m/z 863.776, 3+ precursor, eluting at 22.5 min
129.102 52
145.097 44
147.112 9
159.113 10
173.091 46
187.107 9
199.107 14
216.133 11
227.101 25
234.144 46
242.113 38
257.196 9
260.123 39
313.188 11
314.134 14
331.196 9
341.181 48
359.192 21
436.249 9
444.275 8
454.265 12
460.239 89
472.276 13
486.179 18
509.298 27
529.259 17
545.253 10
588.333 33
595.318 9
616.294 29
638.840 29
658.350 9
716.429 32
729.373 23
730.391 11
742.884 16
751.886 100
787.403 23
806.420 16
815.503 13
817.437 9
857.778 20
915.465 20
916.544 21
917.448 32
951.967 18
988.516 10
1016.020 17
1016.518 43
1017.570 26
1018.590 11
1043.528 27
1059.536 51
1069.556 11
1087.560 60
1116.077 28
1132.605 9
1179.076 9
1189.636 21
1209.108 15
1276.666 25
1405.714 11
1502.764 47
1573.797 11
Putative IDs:
#1 TASVLSKDDVAPESGDTTVKKPESK | 99%
Matched intensity: 85%
Bonds covered: 21 of 24
Organism: Homo sapiens
Order not fixed by the main ion series: T1-A2, P22-E23
Annotated peaks:
* 751.89 = y14²⁺
* 460.24 = y4
* 1087.56 = b11
* 129.10 = y1-H2O
* 1059.54 = y20²⁺
* 341.18 = b4-H2O
* 1502.76 = y14
* 234.14 = y2
* 173.09 = b2
* 145.10 = a2
* 1016.52 = b10
* 260.12 = b3
* 242.11 = b3-H2O
* 588.33 = y5
* 917.45 = b9
* 716.43 = y6
* 638.84 = y12²⁺
* 1116.08 = y21²⁺
* 509.30 = y9²⁺
* 227.10 = internal PE
* 1276.67 = y12
* 787.40 = y15²⁺
* 1189.64 = y11
* 359.19 = b4
* 916.54 = y8
* 857.78 = prec-H2O³⁺
* 486.18 = internal PESGD
* 951.97 = y18²⁺
* 1016.02 = y19²⁺
* 742.88 = y14-H2O²⁺
* 806.42 = y23³⁺
* 1209.11 = y23²⁺
* 314.13 = internal PES
* 199.11 = internal PE-CO
* 472.28 = b5
* 815.50 = y7
* 454.27 = b5-H2O
* 216.13 = y2-H2O
* 1405.71 = y13
* 1069.56 = b11-H2O
* 1573.80 = y15
* 159.11 = internal SV-CO
* 147.11 = y1
* 187.11 = internal SV
* 257.20 = internal KK
* 331.20 = a4
* 595.32 = y11²⁺
* 1132.61 = y10

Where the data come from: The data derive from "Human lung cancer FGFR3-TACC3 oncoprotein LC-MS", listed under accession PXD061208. Sample species: Homo sapiens. The sample: strain: A549; material: cell lysate immunoprecipitate; genotype: FGFR3 overexpression; extract: anti-FLAG immunoprecipitation. Proteolysis: trypsin. These are HCD spectra acquired on Orbitrap Exploris 480.